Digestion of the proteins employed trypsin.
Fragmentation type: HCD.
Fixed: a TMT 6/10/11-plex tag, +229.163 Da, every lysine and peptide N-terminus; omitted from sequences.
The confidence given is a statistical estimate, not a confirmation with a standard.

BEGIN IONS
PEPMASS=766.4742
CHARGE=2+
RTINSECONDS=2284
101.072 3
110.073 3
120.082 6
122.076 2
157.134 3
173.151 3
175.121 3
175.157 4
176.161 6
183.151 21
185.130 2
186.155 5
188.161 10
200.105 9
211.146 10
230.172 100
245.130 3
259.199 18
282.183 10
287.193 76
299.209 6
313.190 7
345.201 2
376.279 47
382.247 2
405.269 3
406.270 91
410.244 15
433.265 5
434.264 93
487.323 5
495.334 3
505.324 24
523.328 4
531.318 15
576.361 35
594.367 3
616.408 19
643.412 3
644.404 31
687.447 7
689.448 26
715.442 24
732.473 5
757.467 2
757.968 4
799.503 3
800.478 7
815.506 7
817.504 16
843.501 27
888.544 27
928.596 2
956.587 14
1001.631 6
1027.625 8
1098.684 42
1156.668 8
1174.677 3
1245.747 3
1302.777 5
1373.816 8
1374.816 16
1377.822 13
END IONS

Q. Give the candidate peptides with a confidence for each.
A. GFPIAQLAEK
Certainty: 99%

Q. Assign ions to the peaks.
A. immonium Q = 101.072, immonium F = 120.082, IA-28 internal = 157.134, PI-28 internal = 183.151, IA internal = 185.130, AQ internal = 200.105, PI internal = 211.146, tag ion = 230.172, FP internal = 245.130, a(1) = 259.199, PIA internal = 282.183, b(1) = 287.193, IAQ internal = 313.190, y(1) = 376.279, a(2) = 406.270, PIAQ internal = 410.244, b(2) = 434.264, y(2) = 505.324, PIAQL internal = 523.328, b(3) = 531.318, y(3) = 576.361, PIAQLA internal = 594.367, a(4) = 616.408, b(4) = 644.404, a(5) = 687.447, y(4) = 689.448, b(5) = 715.442, precursor-18^2+ = 757.467, precursor-17^2+ = 757.968, y(5)-18 = 799.503, y(5)-17 = 800.478, a(6) = 815.506, y(5) = 817.504, b(6) = 843.501, y(6) = 888.544, a(7) = 928.596, b(7) = 956.587, y(7) = 1001.631, b(8) = 1027.625, y(8) = 1098.684, b(9) = 1156.668, y(9) = 1245.747

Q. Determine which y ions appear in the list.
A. y1, y2, y3, y4, y5, y6, y7, y8 and y9.

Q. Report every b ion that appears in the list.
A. b1, b2, b3, b4, b5, b6, b7, b8 and b9.

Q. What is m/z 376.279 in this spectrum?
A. The identity of the m/z 376.279 peak is y(1): the last residue (K), charge 1+.